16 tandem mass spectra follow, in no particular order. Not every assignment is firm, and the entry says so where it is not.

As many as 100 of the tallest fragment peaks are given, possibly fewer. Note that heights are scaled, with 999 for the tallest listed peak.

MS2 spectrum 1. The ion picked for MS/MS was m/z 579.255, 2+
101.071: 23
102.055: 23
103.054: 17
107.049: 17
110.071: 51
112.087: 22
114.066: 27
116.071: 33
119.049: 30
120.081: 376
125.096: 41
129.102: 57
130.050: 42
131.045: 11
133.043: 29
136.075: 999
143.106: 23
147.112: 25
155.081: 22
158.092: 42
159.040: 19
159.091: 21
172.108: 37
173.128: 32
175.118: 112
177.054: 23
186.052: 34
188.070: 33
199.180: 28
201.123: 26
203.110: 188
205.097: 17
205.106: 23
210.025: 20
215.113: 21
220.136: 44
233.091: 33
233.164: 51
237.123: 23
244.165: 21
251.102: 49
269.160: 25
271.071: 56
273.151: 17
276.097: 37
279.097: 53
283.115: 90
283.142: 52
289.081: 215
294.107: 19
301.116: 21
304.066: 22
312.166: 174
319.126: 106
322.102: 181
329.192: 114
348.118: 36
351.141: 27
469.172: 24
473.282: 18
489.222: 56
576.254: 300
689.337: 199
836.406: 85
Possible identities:
* [+43.0058]-DYFISC[+57.0215]PGR	0.85
Bond coverage: 7 of 8
Fragment ions:
imm R-NH3: 112.087
imm F: 120.081
a1: 131.045
imm C(cam): 133.043
imm Y: 136.075
internal PG: 155.081
y1-NH3: 158.092
b1: 159.040
internal IS-CO: 173.128
y1: 175.118
internal IS: 201.123
y2-NH3: 215.113
a2: 294.107
y3-NH3: 312.166
b2: 322.102
y3: 329.192
b3: 469.172
y4: 489.222
y5: 576.254
y6: 689.337
y7: 836.406

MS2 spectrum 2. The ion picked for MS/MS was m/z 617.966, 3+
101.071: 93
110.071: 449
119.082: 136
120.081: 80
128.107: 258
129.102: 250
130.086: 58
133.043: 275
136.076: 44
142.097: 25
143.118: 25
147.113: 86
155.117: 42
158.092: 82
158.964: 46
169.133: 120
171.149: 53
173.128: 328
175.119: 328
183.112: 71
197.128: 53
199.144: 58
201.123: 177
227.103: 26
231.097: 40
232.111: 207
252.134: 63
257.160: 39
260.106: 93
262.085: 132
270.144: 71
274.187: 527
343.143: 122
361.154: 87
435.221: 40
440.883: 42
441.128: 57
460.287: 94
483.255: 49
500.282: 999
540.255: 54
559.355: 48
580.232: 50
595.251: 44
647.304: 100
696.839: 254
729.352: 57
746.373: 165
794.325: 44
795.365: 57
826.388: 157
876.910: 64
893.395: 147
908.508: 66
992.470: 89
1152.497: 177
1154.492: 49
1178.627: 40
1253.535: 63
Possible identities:
* VTC[+57.0215]VVVDISQNDPEVR with a sodium ion in place of a proton (+21.982 Da); the site is not settled	0.90
Fragment ions:
imm Q: 101.071
imm C(cam): 133.043
y1-NH3: 158.092
internal VV-CO: 171.149
a2: 173.128
y1: 175.119
b2-H2O: 183.112
internal VV: 199.144
b2: 201.123
internal PE: 227.103
internal C[+57.0215]V-CO: 232.111
y2-NH3: 257.160
internal C[+57.0215]V: 260.106
internal TC[+57.0215]: 262.085
y2: 274.187
b3-H2O: 343.143
b3: 361.154
internal VVVD[+21.9819]: 435.221
y4-NH3: 483.255
y4: 500.282
y11^2+: 647.304
y12^2+: 696.839
y6: 729.352
y13^2+: 746.373
b7: 795.365
y14^2+: 826.388
y15^2+: 876.910

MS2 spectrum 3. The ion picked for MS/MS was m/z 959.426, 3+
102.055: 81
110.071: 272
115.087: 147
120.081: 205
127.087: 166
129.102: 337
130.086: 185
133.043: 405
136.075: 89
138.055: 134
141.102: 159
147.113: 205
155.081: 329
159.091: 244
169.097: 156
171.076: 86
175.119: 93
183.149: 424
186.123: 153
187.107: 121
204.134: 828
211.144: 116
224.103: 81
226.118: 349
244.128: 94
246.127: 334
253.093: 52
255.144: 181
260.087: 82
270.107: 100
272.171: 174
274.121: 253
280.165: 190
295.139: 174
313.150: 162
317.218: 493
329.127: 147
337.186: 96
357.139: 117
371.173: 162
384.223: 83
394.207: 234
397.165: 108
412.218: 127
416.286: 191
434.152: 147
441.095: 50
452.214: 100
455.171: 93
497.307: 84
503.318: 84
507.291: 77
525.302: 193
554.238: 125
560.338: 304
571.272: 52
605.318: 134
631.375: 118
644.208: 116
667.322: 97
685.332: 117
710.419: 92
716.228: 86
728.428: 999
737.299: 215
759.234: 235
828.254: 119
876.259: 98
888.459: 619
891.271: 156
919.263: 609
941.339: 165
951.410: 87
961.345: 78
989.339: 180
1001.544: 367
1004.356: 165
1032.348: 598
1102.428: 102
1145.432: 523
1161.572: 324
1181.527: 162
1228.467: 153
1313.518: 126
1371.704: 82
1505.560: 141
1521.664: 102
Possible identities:
* [+43.0058]-SEC[+57.0215]SHDC[+57.0215]ILTSDGPLC[+57.0215]IC[+57.0215]PAGSVLGK	0.85
Bond coverage: 18 of 25
Fragment ions:
imm E: 102.055
imm H: 110.071
internal GP-CO: 127.087
y1-H2O: 129.102
y1-NH3: 130.086
imm C(cam): 133.043
internal PA-CO: 141.102
y1: 147.113
internal GP: 155.081
internal PA: 169.097
internal PL-CO: 183.149
y2-H2O: 186.123
y2-NH3: 187.107
y2: 204.134
internal PL: 211.144
internal PAG: 226.118
internal GSV: 244.128
internal C[+57.0215]I-CO: 246.127
internal HD: 253.093
b2: 260.087
internal DGP: 270.107
internal C[+57.0215]I: 274.121
internal PAGS: 313.150
y3: 317.218
internal C[+57.0215]PA: 329.127
internal SDGP: 357.139
internal PLC[+57.0215]: 371.173
internal PAGSV: 412.218
y4: 416.286
internal C[+57.0215]IC[+57.0215]: 434.152
y5: 503.318
internal PAGSVL: 525.302
y6: 560.338
y7: 631.375
b5: 644.208
y8-H2O: 710.419
y8: 728.428
b6: 759.234
y9: 888.459
a7: 891.271
b7: 919.263
y10: 1001.544
a8: 1004.356
b8: 1032.348
b9: 1145.432
y11: 1161.572
b10-H2O: 1228.467
y13: 1371.704
b13: 1505.560

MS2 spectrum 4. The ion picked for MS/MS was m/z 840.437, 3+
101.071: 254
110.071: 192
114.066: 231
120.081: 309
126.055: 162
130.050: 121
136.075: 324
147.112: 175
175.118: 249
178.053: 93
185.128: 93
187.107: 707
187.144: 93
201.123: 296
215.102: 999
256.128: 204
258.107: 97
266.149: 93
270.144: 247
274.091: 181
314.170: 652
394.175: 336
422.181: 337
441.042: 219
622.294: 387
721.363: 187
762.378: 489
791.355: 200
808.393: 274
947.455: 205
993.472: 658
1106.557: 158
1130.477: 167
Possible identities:
* DVVM[+15.9949]TQTPVSLSLAIGQPASISC[+57.0215]K selected as M+1	0.90
Bond coverage: 7 of 23
Fragment ions:
imm Q: 101.071
y1: 147.112
internal LA: 185.128
a2: 187.107
internal SL: 201.123
b2: 215.102
internal PAS: 256.128
b3: 314.170
y3: 394.175
y7: 762.378
b7: 791.355
y9: 947.455

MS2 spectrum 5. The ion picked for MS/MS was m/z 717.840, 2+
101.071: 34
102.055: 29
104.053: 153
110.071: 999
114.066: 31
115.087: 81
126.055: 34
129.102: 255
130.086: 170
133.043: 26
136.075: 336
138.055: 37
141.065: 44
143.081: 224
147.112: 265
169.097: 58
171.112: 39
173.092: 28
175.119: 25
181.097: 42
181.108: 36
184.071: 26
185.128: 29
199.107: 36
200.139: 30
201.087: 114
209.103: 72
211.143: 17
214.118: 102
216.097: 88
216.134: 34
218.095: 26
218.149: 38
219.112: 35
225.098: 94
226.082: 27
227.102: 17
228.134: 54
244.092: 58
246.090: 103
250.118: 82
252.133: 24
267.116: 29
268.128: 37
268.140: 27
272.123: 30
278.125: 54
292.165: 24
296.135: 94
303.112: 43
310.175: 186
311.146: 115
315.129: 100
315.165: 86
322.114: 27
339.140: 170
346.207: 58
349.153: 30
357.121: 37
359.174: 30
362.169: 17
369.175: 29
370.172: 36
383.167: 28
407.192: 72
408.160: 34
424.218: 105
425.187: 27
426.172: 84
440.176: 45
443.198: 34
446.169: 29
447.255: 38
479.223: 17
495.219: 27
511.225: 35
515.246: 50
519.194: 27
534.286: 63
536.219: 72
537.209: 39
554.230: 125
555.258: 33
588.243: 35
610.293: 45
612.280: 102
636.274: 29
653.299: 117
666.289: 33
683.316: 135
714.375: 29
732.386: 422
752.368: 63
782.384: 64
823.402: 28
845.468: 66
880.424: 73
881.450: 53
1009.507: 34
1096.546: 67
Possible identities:
* [+43.0058]-SAHSQVVAGMNYK	0.90
Bond coverage: 10 of 12
Fragment ions:
imm Q: 101.071
imm M: 104.053
imm H: 110.071
y1-H2O: 129.102
y1-NH3: 130.086
imm Y: 136.075
y1: 147.112
internal VA: 171.112
internal AH-CO: 181.108
b2-H2O: 184.071
internal QV-CO: 200.139
internal AH: 209.103
internal SQ: 216.097
internal MN-CO: 218.095
internal HS: 225.098
internal QV: 228.134
internal MN: 246.090
internal AHS-H2O: 278.125
y2-H2O: 292.165
internal AHS: 296.135
internal GMN: 303.112
y2: 310.175
a3: 311.146
internal SQV: 315.165
b3: 339.140
internal VAGM: 359.174
y3-NH3: 407.192
b4-H2O: 408.160
y3: 424.218
b4: 426.172
b5-H2O: 536.219
b5-NH3: 537.209
b5: 554.230
y4: 555.258
y5: 612.280
b6-NH3: 636.274
b6: 653.299
y6-NH3: 666.289
y6: 683.316
b7: 752.368
y7: 782.384
b8: 823.402
b9: 880.424
y8: 881.450
y9: 1009.507
y10: 1096.546

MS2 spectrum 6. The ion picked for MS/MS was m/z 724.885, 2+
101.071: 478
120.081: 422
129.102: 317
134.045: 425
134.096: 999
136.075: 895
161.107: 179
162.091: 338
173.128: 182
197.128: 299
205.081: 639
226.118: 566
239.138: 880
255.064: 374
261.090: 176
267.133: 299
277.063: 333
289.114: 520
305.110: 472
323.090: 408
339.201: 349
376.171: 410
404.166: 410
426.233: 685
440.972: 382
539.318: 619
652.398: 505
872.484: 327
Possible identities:
* SPQLLIYGATSLAD	0.90
Bond coverage: 6 of 13
Fragment ions:
imm Q: 101.071
y1: 134.045
imm Y: 136.075
y2: 205.081
internal PQL: 339.201
b4: 426.233
b5: 539.318
b6: 652.398
b8: 872.484

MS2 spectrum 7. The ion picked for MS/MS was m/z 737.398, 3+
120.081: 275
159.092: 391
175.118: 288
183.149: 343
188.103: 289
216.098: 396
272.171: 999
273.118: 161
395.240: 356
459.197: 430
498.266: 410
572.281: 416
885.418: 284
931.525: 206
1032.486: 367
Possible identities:
* [+57.0215]-SAGWIIPIGLLFC[+57.0215]NLPEPR	0.75
Fragment ions:
imm F: 120.081
imm W: 159.092
y1: 175.118
a2: 188.103
b2: 216.098
y2: 272.171
b3: 273.118
b4: 459.197
y4: 498.266
b5: 572.281
y7: 885.418
y8: 1032.486

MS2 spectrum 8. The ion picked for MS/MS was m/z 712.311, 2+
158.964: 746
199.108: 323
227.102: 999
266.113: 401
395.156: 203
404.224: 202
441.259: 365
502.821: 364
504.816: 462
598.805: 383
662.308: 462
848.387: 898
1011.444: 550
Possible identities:
* EGPEYWEEQTR	0.85
Bond coverage: 4 of 10
Fragment ions:
internal PE-CO: 199.108
internal PE: 227.102
b3-H2O: 266.113
b4-H2O: 395.156
y3: 404.224
y5: 662.308
y6: 848.387
y7: 1011.444

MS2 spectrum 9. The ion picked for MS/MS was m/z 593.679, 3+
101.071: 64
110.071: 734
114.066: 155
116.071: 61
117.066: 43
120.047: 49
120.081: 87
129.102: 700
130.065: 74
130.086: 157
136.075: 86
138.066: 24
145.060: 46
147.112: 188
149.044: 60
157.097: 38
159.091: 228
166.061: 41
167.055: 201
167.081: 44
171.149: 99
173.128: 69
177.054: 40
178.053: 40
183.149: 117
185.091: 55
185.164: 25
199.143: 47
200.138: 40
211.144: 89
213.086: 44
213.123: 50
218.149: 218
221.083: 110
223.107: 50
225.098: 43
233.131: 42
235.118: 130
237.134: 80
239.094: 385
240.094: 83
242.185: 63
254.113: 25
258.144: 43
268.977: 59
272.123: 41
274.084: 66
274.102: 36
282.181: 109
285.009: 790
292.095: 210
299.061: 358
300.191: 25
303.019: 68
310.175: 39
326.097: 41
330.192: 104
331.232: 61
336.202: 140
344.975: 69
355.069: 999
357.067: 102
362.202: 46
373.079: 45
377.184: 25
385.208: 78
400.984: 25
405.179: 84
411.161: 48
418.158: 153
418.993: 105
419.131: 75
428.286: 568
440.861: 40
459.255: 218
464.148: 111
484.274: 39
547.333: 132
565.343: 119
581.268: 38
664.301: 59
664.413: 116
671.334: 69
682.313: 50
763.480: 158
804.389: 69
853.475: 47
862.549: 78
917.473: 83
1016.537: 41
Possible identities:
* GSM[+15.9949]LKPSSLVVVHPLAK	0.99
Bond coverage: 12 of 16
Fragment ions:
imm H: 110.071
a2: 117.066
y1-H2O: 129.102
y1-NH3: 130.086
b2: 145.060
y1: 147.112
y2-H2O: 200.138
y2: 218.149
internal PSS-H2O: 254.113
internal PSS: 272.123
b3-H2O: 274.084
internal PLA: 282.181
b3: 292.095
internal SLV: 300.191
y3: 331.232
internal VVH: 336.202
a4: 377.184
internal PSSL: 385.208
b4: 405.179
y4: 428.286
internal PSSLV: 484.274
y5: 565.343
y6: 664.413
y7: 763.480
b8: 804.389
b9-CH4SO: 853.475
y8: 862.549
b9: 917.473
b10: 1016.537

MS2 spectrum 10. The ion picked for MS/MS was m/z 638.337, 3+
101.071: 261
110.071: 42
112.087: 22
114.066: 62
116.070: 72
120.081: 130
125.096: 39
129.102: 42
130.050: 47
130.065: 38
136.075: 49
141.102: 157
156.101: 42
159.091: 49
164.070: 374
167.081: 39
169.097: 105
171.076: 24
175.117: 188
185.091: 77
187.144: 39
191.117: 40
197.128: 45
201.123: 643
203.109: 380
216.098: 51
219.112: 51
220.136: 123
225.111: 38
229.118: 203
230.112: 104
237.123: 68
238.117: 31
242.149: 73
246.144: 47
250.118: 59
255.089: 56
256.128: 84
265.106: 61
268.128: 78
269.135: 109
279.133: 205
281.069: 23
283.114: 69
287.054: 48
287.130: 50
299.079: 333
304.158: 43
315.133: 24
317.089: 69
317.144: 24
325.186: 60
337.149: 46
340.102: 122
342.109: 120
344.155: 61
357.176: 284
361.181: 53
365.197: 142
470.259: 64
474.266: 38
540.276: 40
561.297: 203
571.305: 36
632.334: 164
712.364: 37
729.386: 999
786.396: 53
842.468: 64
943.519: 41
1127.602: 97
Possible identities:
* DIQLTQSPSTLPASLGER	0.99
Bond coverage: 14 of 17
Fragment ions:
imm Q: 101.071
imm R-NH3: 112.087
internal PA-CO: 141.102
internal SP-H2O: 167.081
internal PA: 169.097
y1: 175.117
internal SP: 185.091
a2: 201.123
internal QS: 216.098
b2: 229.118
internal TQ: 230.112
internal PAS-H2O: 238.117
internal IQ: 242.149
internal PAS: 256.128
y2-NH3: 287.130
y2: 304.158
internal TQS: 317.144
y3-NH3: 344.155
b3: 357.176
y3: 361.181
y7^2+: 365.197
b4: 470.259
y4: 474.266
y5: 561.297
b5: 571.305
y6: 632.334
y7-NH3: 712.364
y7: 729.386
b7: 786.396
y8: 842.468
y9: 943.519
y11: 1127.602

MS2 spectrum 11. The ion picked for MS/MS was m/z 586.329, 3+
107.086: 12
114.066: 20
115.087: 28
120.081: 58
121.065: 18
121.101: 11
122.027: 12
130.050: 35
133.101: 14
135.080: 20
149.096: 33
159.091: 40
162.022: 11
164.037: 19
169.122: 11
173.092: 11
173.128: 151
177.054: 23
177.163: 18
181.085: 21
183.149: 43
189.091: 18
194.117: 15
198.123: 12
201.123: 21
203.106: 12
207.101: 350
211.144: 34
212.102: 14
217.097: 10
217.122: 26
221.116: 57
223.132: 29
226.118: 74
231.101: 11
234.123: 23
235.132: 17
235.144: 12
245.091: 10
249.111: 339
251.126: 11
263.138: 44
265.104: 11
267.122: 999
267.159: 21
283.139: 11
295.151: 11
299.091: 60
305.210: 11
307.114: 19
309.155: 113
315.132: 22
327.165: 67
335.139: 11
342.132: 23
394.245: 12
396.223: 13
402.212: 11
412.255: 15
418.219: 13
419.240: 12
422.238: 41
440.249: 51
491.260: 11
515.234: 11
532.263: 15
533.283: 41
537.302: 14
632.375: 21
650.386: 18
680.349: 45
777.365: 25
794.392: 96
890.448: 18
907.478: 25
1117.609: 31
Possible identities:
* SLPQTIPLLNFNRPF	0.99
Bond coverage: 8 of 14
Fragment ions:
imm F: 120.081
a2: 173.128
b2: 201.123
y2: 263.138
y3-NH3: 402.212
y3: 419.240
y4: 533.283
y5: 680.349
y6-NH3: 777.365
y6: 794.392
y7-NH3: 890.448
y7: 907.478
y9: 1117.609

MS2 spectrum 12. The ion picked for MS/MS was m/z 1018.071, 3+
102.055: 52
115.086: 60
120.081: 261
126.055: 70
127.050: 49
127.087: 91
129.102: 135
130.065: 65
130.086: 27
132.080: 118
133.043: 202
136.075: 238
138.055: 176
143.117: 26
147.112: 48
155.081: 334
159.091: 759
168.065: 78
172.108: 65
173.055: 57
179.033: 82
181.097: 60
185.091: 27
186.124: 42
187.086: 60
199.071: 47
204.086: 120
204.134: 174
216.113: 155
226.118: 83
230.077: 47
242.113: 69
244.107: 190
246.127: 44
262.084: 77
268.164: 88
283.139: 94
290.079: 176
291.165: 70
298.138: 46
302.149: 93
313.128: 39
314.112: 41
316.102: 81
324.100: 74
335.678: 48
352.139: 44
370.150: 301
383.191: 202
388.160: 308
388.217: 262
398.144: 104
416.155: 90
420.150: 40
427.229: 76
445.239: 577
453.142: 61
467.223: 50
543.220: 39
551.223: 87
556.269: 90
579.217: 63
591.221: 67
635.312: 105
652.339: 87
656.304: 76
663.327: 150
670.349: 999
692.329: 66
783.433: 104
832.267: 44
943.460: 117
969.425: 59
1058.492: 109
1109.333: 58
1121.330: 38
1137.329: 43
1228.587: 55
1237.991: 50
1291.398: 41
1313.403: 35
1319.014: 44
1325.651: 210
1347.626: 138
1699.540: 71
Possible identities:
* GDGWYC[+57.0215]EC[+57.0215]SPGFC[+57.0215]EPGLDC[+57.0215]LPQGPSGK with a sodium ion in place of a proton (+21.982 Da); the site is not settled	0.90
Fragment ions:
imm E: 102.055
imm F: 120.081
internal PG-CO: 127.087
y1-H2O: 129.102
y1-NH3: 130.086
imm C(cam): 133.043
imm Y: 136.075
y1: 147.112
internal PG: 155.081
imm W: 159.091
b2: 173.055
internal SP: 185.091
y2-H2O: 186.124
y2: 204.134
internal GW-CO: 216.113
internal PQ: 226.118
b3: 230.077
internal SPG: 242.113
internal GW: 244.107
internal C[+57.0215]E-CO: 262.084
internal PGL: 268.164
internal PQG: 283.139
internal C[+57.0215]E: 290.079
y3: 291.165
internal PGF: 302.149
internal YC[+57.0215]: 324.100
y7^2+: 335.678
internal PGLD: 383.191
a4: 388.160
y4: 388.217
b4-H2O: 398.144
b4: 416.155
y5-H2O: 427.229
y5: 445.239
internal PQGPS: 467.223
internal PGLDC[+57.0215]: 543.220
a5: 551.223
y6-NH3: 556.269
b5: 579.217
internal PGFC[+57.0215]E: 591.221
y7-H2O: 652.339
internal PGLDC[+57.0215]L: 656.304
y13^2+: 663.327
y7: 670.349
y8: 783.433
y9: 943.460
y10: 1058.492
a9: 1109.333
b9: 1137.329
y12: 1228.587
b11: 1291.398
y23^2+: 1319.014
y13: 1325.651

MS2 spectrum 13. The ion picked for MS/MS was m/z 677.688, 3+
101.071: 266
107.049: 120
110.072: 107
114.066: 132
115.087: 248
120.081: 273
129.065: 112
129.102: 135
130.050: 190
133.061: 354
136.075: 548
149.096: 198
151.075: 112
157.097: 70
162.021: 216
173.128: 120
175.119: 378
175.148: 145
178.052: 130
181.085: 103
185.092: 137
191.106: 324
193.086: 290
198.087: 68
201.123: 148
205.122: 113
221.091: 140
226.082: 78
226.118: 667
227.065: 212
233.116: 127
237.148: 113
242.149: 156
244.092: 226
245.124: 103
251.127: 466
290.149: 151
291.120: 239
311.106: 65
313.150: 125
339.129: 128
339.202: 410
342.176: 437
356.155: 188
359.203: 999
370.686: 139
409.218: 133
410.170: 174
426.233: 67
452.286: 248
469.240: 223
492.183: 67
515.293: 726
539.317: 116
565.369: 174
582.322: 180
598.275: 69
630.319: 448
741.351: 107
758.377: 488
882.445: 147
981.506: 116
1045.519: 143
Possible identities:
* [+43.0058]-SPQLLIYGASSLQDGVPSR	0.60
Fragment ions:
imm Q: 101.071
imm Y: 136.075
y1: 175.119
y2-NH3: 245.124
b3-NH3: 339.129
internal PQL: 339.202
y3-NH3: 342.176
b3: 356.155
y3: 359.203
y7-H2O^2+: 370.686
internal PQLL: 452.286
b4: 469.240
y5: 515.293
internal PQLLI: 565.369
b5: 582.322
y6: 630.319
y7-NH3: 741.351
y7: 758.377
y10: 1045.519

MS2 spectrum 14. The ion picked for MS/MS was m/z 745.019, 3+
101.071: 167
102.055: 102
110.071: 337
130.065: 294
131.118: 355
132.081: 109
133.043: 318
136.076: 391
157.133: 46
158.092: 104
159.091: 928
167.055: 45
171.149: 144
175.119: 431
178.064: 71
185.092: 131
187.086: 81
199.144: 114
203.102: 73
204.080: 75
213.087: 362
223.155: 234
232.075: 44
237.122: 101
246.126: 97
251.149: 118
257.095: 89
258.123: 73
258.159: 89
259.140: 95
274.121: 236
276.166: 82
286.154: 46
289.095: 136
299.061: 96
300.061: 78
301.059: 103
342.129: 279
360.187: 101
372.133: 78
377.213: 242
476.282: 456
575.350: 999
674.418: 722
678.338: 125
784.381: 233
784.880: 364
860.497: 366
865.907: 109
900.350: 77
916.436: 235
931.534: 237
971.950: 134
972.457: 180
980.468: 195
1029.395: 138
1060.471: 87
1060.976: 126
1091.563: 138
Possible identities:
* IC[+57.0215]QTYPDEIC[+57.0215]AWVVVTTR + a sodium ion in place of a proton (+21.982 Da) (site open)	0.90
Fragment ions:
imm Q: 101.071
imm C(cam): 133.043
imm Y: 136.076
y1-NH3: 158.092
imm W: 159.091
internal VV-CO: 171.149
y1: 175.119
internal PD-CO: 185.092
internal VV: 199.144
internal TT: 203.102
internal C[+57.0215]A-CO: 204.080
internal PD: 213.087
internal C[+57.0215]A: 232.075
a2: 246.126
internal AW: 258.123
y2-H2O: 258.159
y2-NH3: 259.140
b2: 274.121
y2: 276.166
internal WV: 286.154
internal C[+57.0215]Q: 289.095
y3-NH3: 360.187
y3: 377.213
y4: 476.282
y5: 575.350
y6: 674.418
y11^2+: 678.338
y13^2+: 784.381
y13^2+ isotope: 784.880
y7: 860.497
y14^2+: 865.907
y15^2+: 916.436
y8: 931.534
y16-NH3^2+: 971.950
y16-NH3^2+ isotope: 972.457
y16^2+: 980.468
b8: 1029.395
y17^2+: 1060.471
y17^2+ isotope: 1060.976
y9: 1091.563

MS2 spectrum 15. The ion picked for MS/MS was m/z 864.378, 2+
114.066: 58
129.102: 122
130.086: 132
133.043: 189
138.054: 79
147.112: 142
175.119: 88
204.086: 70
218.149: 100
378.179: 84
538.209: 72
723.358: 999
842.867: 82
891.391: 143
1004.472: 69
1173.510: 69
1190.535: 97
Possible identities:
* [+43.0058]-LRDNYGELADC[+57.0215]C[+57.0215]AK	0.35
Fragment ions:
a1: 129.102
y1-NH3: 130.086
imm C(cam): 133.043
y1: 147.112
y2: 218.149
y3: 378.179
y4: 538.209
b7: 891.391
b8: 1004.472
b10-NH3: 1173.510
b10: 1190.535

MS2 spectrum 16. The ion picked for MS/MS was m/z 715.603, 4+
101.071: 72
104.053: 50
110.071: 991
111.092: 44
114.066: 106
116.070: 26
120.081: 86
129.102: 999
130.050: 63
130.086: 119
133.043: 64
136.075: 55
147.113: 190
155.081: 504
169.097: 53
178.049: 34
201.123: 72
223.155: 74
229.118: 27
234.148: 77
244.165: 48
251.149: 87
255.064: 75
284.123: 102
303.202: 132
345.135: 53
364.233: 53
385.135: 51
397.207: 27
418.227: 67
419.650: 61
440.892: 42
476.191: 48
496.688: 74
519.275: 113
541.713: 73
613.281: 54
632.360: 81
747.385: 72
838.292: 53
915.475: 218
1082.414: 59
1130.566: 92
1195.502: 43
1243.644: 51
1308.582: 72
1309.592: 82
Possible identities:
* QPGDDYSNDLM[+15.9949]LLHLSQPADITDGVK selected as M+1	0.50
Fragment ions:
a1: 101.071
imm M: 104.053
imm H: 110.071
y1-H2O: 129.102
y1-NH3: 130.086
imm Y: 136.075
y1: 147.113
internal PG: 155.081
internal PA: 169.097
internal LS: 201.123
internal LH-CO: 223.155
internal DL: 229.118
internal LH: 251.149
internal PAD: 284.123
y3: 303.202
internal LLH: 364.233
internal PGDD: 385.135
internal PADI: 397.207
y4: 418.227
y5: 519.275
internal PADITD: 613.281
y6: 632.360
y7: 747.385
y9: 915.475
y11: 1130.566
y12: 1243.644

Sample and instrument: Sample organism: Rattus norvegicus. The proteins underwent trypsin digestion.